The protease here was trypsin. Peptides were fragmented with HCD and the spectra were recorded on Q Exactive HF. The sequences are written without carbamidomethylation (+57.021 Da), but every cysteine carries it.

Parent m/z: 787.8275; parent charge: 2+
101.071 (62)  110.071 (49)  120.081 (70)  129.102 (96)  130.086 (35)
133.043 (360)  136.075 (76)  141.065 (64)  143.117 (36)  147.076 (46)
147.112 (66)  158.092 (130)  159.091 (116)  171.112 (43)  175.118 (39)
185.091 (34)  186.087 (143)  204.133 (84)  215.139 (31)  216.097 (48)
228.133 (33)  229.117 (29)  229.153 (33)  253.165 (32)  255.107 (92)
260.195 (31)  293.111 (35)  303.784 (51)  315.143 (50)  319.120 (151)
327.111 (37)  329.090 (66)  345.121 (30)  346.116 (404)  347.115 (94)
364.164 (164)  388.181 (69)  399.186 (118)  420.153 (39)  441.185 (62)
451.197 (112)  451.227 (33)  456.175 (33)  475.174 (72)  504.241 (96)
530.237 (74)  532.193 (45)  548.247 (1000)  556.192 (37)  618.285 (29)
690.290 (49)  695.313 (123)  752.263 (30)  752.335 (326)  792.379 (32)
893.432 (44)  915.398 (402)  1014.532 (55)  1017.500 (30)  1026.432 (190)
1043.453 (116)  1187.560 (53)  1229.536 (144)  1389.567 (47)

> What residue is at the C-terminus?
It is lysine (K).

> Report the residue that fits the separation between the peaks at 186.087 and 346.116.
Gap of 160.029 observed, consistent with residue mass 160.031 for cysteine (C) with carbamidomethylation.

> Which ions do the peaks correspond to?
101.07 immonium Q, 120.08 immonium F, 129.10 y1-H2O, 130.09 y1-NH3, 133.04 immonium C(cam), 136.08 immonium Y, 147.11 y1, 158.09 a2, 159.09 immonium W, 185.09 int(PS), 186.09 b2, 204.13 y2, 315.14 int(WQ), 319.12 int(CW-CO), 327.11 int(PSC-H2O), 329.09 b3-NH3, 345.12 int(PSC), 346.12 b3, 347.12 int(CW), 364.16 y3, 451.20 y4, 475.17 int(CWQ), 530.24 y5-H2O, 532.19 b4, 548.25 y5, 695.31 y6, 752.34 y7, 915.40 y8, 1026.43 y9-NH3, 1043.45 y9, 1229.54 y10, 1389.57 y11

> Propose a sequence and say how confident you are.
  NACWQYGFPSCGK | 99%

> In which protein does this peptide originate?
Uncharacterized protein LOC116290838 (LOC116290838, A0A6P8HMD9, Actinia tenebrosa), residues 332 to 344.

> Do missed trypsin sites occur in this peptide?
Zero missed sites.